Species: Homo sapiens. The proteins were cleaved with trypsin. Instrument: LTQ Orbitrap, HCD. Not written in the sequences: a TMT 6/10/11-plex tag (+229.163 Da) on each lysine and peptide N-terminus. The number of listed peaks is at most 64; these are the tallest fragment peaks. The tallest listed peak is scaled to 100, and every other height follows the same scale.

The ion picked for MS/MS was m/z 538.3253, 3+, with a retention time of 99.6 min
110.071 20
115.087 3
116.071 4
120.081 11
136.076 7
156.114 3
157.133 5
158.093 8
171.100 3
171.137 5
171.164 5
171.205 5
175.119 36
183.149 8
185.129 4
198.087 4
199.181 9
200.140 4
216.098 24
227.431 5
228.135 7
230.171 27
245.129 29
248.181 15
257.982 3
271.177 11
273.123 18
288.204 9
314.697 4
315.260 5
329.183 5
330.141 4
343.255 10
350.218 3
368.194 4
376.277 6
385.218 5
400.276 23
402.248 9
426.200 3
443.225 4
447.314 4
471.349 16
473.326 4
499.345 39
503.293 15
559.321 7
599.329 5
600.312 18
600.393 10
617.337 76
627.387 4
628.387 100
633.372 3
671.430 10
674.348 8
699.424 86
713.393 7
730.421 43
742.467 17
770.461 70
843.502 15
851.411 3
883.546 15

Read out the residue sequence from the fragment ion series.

The precursor at m/z 538.3253, charge 3+, has a neutral mass of 1611.954 Da.

y series read C-terminus first; origin at water plus a proton (19.018):
y1 175.119: +156.101 = R
y2 288.204: +113.085 = L/I
y3 402.248: +114.044 = N
y4 503.293: +101.045 = T
y5 617.337: +114.044 = N
y6 730.421: +113.084 = L/I
y7 843.502: +113.081 = L/I
Gap from the last y ion to MH+: 769.46 = a stretch that the mass alone does not identify

b series, N-terminal end first, starting from the mass of a proton (1.007):
b1 343.255: +342.248 = L/I with the terminal +229.16
b2 400.276: +57.021 = G
b3 499.345: +99.069 = V
b4 628.387: +129.042 = E
b5 699.424: +71.037 = A
b6 770.461: +71.037 = A
b7 883.546: +113.085 = L/I

LGVEAALINTNLR, calculated mass 1611.951 Da, is the peptide that was matched. Note that the steps do not separate L from I.

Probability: 0.99
What each peak is:
mz,ion
175.119,y1
288.204,y2
402.248,y3
503.293,y4
617.337,y5
730.421,y6
843.502,y7
343.255,b1
400.276,b2
499.345,b3
628.387,b4
699.424,b5
770.461,b6
883.546,b7
158.093,y1-NH3
271.177,y2-NH3
385.218,y3-NH3
599.329,y5-H2O
600.312,y5-NH3
713.393,y6-NH3
315.260,a1
471.349,a3
600.393,a4
671.430,a5
742.467,a6
157.133,int(AL-CO)
185.129,int(AL)
198.087,int(NT-H2O)
200.140,int(IN-CO)
216.098,int(NT)
228.135,int(IN)
329.183,int(INT)
330.141,int(NTN)
443.225,int(INTN)
230.171,cleaved tag